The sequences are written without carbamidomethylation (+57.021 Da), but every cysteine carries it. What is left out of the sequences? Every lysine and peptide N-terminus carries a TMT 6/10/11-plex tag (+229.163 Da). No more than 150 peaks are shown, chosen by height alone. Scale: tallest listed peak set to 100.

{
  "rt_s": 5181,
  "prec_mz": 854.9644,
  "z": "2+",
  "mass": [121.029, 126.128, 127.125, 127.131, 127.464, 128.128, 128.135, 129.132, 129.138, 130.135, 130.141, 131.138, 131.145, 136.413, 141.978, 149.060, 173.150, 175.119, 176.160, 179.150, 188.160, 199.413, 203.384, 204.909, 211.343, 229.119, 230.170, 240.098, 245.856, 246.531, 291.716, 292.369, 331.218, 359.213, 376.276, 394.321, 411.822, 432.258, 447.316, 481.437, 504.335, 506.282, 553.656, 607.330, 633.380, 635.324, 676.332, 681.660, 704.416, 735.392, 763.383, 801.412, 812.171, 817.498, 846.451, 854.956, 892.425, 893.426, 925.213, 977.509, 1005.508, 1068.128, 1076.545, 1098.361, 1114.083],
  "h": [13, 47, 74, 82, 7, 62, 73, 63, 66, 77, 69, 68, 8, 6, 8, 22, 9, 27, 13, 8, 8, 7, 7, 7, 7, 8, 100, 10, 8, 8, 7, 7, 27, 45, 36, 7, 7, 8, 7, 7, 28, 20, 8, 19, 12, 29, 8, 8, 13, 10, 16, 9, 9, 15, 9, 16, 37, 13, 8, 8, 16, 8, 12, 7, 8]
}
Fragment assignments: y1 (376.276), y2 (504.335), y3 (633.380), y4 (704.416), y5 (817.498), b1 (359.213), b2 (506.282), b3 (635.324), b4 (763.383), b5 (892.425), b6 (1005.508), b7 (1076.545), a1 (331.218), a3 (607.330), a4 (735.392), a6 (977.509), p-NH3^2 (846.451), p^2 (854.956), intact tag (230.170), reporter ion (126.128), reporter ion (127.125), reporter ion (127.131), reporter ion (128.128), reporter ion (128.135), reporter ion (129.132), reporter ion (129.138), reporter ion (130.135), reporter ion (130.141), reporter ion (131.138), reporter ion (131.145), b5 iso1 (893.426)
Call: EFEQELAEQK
ID confidence: 99%
Modifications: only the fixed ones | Monoisotopic mass: 1707.9085 Da | Error: +3.4 ppm | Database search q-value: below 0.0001 | Source protein: Nesprin-1 (Syne1, Q6ZWR6) | Taxon: Mus musculus | Neutral mass: 1707.914 Da

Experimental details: The sample was sourced from Mus musculus. Recorded for this sample: material: spinal cord, Triton X-100 insoluble fraction; extract: 0.5% Triton X-100 insoluble fraction. Proteins were digested with trypsin. The instrument used was Orbitrap Fusion Lumos.